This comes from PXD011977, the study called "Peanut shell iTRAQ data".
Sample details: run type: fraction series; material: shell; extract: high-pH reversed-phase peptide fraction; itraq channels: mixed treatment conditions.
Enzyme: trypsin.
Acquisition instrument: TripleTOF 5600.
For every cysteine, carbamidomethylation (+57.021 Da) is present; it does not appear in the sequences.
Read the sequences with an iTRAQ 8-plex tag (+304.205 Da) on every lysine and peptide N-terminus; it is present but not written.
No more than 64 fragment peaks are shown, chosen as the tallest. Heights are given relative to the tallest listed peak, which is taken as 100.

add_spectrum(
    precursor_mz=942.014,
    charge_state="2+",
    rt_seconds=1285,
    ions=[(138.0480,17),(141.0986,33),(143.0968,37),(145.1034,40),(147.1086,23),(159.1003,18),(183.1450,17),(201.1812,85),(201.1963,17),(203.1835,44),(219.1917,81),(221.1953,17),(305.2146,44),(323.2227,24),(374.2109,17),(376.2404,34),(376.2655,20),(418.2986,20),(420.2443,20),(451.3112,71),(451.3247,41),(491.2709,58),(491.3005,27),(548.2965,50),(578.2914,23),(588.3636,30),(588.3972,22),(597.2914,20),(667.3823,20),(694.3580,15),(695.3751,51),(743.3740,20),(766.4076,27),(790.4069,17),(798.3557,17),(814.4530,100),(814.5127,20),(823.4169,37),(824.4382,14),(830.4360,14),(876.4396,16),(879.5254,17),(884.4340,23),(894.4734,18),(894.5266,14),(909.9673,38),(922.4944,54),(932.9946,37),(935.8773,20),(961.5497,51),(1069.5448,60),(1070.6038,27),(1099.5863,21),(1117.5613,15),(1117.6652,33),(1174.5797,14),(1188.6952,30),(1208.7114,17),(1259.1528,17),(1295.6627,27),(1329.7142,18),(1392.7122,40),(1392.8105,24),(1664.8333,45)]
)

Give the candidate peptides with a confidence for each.
1) ADGFAGVFPEHK | high, 99%

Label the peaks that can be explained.
| m/z | ion |
|---|---|
| 305.2146 | whole tag |
| 451.3247 | y1 |
| 491.2709 | b2 |
| 548.2965 | b3 |
| 695.3751 | b4 |
| 766.4076 | b5 |
| 823.4169 | b6 |
| 922.4944 | b7 |
| 932.9946 | p-18^2+ |
| 961.5497 | y5 |
| 1069.5448 | b8 |
| 1295.6627 | b10 |

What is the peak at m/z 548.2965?
m/z 548.2965 is due to b3, that is, the first 3 residues (ADG), charge 1+.

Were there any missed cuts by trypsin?
Zero missed sites.

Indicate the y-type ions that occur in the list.
y1 and y5.